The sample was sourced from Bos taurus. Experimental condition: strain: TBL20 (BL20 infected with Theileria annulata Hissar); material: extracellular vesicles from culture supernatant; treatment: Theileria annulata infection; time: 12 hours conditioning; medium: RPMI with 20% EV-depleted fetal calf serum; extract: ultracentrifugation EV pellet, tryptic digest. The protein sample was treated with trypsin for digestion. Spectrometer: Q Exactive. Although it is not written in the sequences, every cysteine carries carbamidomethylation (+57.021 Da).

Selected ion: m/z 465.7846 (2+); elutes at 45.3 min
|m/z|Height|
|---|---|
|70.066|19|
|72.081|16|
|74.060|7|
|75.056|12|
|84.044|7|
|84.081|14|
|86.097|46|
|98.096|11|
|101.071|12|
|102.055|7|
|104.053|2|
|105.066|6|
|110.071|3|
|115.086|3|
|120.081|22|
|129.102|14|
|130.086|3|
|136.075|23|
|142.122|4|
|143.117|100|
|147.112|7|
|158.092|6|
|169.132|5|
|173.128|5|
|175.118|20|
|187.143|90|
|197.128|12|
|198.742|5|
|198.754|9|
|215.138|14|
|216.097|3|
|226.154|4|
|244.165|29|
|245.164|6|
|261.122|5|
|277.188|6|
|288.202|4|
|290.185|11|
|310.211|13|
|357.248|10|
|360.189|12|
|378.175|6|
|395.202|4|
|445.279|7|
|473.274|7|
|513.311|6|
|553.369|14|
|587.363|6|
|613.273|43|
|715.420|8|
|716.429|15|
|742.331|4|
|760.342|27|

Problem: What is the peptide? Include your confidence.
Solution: TIYPVLPK, 0.99

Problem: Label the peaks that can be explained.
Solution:
- 70.066: Imm-P
- 72.081: Imm-V
- 74.060: a1
- 84.081: Imm-K-NH3
- 86.097: Imm-L/I
- 129.102: y1-H2O
- 130.086: y1-NH3
- 136.075: Imm-Y
- 147.112: y1
- 187.143: a2
- 197.128: b2-H2O
- 215.138: b2
- 226.154: y2-H2O
- 244.165: y2
- 261.122: internal YP
- 277.188: y5++
- 310.211: internal PVL
- 357.248: y3
- 360.189: b3-H2O
- 473.274: internal IYPV
- 553.369: y5
- 716.429: y6